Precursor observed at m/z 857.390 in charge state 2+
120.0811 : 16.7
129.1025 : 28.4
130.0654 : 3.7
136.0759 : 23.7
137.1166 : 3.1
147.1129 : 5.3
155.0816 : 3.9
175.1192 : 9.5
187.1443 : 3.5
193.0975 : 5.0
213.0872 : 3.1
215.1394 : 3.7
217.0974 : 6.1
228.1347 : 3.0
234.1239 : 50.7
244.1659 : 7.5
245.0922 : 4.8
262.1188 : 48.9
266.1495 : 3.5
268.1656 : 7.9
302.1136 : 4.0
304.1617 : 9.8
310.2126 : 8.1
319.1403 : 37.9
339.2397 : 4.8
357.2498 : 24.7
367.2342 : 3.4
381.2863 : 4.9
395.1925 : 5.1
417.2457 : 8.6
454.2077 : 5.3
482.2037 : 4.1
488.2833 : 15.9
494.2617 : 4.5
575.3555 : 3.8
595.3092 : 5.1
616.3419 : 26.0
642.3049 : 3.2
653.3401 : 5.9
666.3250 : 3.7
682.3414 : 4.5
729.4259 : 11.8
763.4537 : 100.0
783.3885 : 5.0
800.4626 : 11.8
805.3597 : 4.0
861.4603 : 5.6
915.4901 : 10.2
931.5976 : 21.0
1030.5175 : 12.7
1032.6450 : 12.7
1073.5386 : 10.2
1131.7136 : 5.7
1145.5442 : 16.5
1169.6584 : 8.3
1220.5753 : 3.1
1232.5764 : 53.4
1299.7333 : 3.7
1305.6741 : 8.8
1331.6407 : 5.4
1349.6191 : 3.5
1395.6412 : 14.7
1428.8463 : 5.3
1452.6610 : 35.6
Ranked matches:
- NFGYSDDDAIQALER (confidence 0.99)
Calculated monoisotopic mass: 1712.7642 Da
Explained intensity: 54%
Bond coverage: 13 of 14
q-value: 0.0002
From protein: Related to the N terminus of tre oncogene, isoform A (RN-tre, A1Z9K4)
Position in protein: 334-348
Observed mass: 1712.765 Da
Residues the ladder does not order: N1-F2
Fragment assignments:
* 175.1192 = y1
* 304.1617 = y2
* 417.2457 = y3
* 488.2833 = y4
* 616.3419 = y5
* 729.4259 = y6
* 800.4626 = y7
* 915.4901 = y8
* 1030.5175 = y9
* 1145.5442 = y10
* 1232.5764 = y11
* 1395.6412 = y12
* 1452.6610 = y13
* 262.1188 = b2
* 319.1403 = b3
* 482.2037 = b4
* 245.0922 = b2-NH3
* 302.1136 = b3-NH3
* 234.1239 = a2
* 454.2077 = a4
* 120.0811 = imm. F
* 136.0759 = imm. Y
Likely co-fragmented peptide: TSPPAEVTPPAPVIPLK, 2+, precursor 857.50. Ions: y1 147.1129, y3 357.2498, b7 682.3414, b8 783.3885, y9 931.5976, y10 1032.6450, y11 1131.7136, y14 1428.8463

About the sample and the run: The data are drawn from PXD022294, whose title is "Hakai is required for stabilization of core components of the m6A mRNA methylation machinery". The sample was sourced from Drosophila melanogaster. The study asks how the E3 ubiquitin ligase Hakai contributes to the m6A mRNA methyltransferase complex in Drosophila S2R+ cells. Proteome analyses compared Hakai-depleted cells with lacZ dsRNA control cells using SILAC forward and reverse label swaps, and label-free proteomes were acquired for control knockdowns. Recorded for this sample: strain: S2R+; material: cells; silac mix: Hakai knockdown (heavy) vs lacZ control knockdown (light), forward. Protease for the digest: trypsin. Spectra were acquired by HCD fragmentation; the instrument was Q Exactive Plus.